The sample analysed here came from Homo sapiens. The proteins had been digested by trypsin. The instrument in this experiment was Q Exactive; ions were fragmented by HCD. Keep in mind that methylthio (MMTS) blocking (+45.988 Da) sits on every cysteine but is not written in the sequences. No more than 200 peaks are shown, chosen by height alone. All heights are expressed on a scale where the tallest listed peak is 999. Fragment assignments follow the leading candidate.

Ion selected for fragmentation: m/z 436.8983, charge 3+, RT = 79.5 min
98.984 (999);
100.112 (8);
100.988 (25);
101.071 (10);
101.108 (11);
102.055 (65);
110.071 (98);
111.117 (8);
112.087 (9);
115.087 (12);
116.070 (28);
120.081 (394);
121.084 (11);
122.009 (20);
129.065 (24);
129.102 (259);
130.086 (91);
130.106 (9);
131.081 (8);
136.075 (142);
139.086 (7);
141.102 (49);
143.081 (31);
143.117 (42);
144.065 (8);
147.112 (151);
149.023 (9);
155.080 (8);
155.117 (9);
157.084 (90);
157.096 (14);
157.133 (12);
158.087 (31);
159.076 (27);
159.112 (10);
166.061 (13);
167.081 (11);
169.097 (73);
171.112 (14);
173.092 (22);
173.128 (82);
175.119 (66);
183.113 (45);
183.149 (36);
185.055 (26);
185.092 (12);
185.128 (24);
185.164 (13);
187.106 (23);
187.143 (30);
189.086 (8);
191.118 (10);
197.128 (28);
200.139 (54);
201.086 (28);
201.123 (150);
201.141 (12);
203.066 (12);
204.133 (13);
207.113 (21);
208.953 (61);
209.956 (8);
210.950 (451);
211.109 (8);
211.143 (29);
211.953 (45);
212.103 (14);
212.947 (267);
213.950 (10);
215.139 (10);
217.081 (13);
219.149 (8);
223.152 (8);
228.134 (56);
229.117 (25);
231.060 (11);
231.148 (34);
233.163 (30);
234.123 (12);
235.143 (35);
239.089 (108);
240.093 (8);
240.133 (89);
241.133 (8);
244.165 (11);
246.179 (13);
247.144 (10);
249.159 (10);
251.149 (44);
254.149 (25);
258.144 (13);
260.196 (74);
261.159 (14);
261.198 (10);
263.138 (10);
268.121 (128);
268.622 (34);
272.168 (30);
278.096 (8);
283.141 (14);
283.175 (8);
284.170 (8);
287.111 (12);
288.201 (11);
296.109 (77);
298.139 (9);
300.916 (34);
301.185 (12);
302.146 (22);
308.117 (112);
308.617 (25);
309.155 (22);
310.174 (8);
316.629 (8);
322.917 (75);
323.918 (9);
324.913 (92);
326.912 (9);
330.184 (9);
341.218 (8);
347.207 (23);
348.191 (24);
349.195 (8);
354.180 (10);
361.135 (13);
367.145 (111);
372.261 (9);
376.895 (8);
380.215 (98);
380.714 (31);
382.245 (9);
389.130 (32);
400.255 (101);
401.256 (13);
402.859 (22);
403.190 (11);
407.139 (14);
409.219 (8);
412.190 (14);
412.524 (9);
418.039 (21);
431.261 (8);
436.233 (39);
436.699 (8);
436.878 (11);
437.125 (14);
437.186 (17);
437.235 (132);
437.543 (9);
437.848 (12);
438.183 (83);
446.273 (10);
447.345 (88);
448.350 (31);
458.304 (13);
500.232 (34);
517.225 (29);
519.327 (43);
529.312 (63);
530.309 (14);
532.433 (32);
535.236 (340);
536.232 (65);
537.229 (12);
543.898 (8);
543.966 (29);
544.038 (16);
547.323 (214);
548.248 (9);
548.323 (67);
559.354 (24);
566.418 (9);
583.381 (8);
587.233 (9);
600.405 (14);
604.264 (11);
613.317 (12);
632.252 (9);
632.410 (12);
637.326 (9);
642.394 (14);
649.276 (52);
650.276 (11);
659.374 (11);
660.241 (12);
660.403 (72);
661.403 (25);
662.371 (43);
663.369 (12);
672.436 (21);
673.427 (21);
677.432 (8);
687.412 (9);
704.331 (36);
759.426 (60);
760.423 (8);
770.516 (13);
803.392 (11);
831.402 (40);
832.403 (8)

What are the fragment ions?
ion	m/z
a1	101.108
imm(F)	120.081
imm(F) M+1	121.084
y1-18	129.102
y1-17	130.086
y1-18 M+1	130.106
y1	147.112
b2-17	183.113
b2	200.139
b2 M+1	201.141
internal-PAA	240.133
y5^2+	268.121
y5^2+ M+1	268.622
y2-18	278.096
internal-NPA	283.141
b3-18	283.175
y2	296.109
b3	301.185
y6-17^2+	316.629
internal-TVF	348.191
internal-TVF M+1	349.195
y3	367.145
a4	372.261
b4-18	382.245
internal-PAAC	389.130
b4	400.255
b4 M+1	401.256
a5	519.327
b5-18	529.312
y5	535.236
b5	547.323
b5 M+1	548.323
y6-17	632.252
a6	632.410
b6-18	642.394
y6	649.276
y6 M+1	650.276
b6	660.403
b6 M+1	661.403

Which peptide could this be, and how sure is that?
KATVFLNPAACK
ID confidence: secure

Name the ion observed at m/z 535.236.
Ion: y5. m/z: 535.236. Corresponds to the last 5 residues (PAACK), charge 1+.

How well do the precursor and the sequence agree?
The theoretical m/z is 436.8983, which gives an error of +0.1 ppm.

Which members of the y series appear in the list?
y1, y2, y3, y5 and y6.

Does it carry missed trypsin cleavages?
1 missed, following K1.